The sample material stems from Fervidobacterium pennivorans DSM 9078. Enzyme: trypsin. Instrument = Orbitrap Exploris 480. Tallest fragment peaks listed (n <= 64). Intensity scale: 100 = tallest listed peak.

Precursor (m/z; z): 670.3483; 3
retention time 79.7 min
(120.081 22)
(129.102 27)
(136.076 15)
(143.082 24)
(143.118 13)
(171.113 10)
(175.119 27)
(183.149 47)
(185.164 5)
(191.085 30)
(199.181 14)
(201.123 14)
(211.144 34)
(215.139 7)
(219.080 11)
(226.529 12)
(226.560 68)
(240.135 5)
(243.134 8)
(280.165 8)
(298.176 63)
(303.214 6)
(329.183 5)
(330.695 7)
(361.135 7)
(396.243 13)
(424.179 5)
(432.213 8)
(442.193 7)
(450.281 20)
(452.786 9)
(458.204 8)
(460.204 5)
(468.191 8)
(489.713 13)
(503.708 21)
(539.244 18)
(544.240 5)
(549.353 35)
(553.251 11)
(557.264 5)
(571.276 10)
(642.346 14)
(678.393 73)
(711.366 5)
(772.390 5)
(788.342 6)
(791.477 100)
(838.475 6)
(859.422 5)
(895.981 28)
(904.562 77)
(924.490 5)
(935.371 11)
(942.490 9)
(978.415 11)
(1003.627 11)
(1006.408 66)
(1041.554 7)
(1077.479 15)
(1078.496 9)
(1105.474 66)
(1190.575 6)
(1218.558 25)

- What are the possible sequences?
  SMDDRIGC[+57.0215]AVIIEVFKR
Match probability: 99%

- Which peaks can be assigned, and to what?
  791.477  y6
904.562  y7
678.393  y5
1006.408  b9
1105.474  b10
549.353  y4
191.085  a2
895.981  y15^2+
175.119  y1
1218.558  b11
120.081  immonium F
503.708  b9^2+
450.281  y3
1077.479  a10
143.118  int(IG-CO)
396.243  y6^2+
978.415  a9
935.371  b8
1003.627  y8
219.080  b2
171.113  int(IG)
452.786  y7^2+
243.134  int(IE)
468.191  b8^2+
215.139  int(IE-CO)
330.695  y5-H2O^2+
838.475  y14^2+
303.214  y2
544.240  b10-H2O^2+